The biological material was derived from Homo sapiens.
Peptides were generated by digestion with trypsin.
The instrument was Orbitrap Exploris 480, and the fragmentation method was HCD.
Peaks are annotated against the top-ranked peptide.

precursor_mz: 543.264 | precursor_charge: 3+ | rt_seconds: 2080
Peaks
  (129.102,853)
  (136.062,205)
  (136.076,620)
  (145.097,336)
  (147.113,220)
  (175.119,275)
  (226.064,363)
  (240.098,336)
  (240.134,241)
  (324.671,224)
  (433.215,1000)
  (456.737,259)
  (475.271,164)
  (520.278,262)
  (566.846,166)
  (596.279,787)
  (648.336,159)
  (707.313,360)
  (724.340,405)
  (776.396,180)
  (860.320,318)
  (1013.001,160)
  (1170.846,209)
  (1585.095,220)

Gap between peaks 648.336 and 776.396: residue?
Gap: 128.060 | Match: glutamine (Q) | Residue mass: 128.059

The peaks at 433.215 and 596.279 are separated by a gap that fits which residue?
That is a gap of 163.064, so it matches tyrosine (Y) (residue mass 163.063).

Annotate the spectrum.
* 175.119 = y(1)
* 433.215 = y(5)
* 596.279 = y(6)
* 724.340 = y(7)
* 520.278 = b(4)
* 648.336 = b(5)
* 324.671 = b(5)++
* 776.396 = b(6)
* 707.313 = y(7)-NH3
* 240.134 = b(2)-H2O
* 136.076 = immonium Y

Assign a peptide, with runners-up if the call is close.
#1 KEVYQQQQYGSGGR - firm

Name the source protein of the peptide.
Heterogeneous nuclear ribonucleoprotein A/B (HNRNPAB, Q99729), residues 232 to 245.

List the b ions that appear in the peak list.
b4, b5 and b6.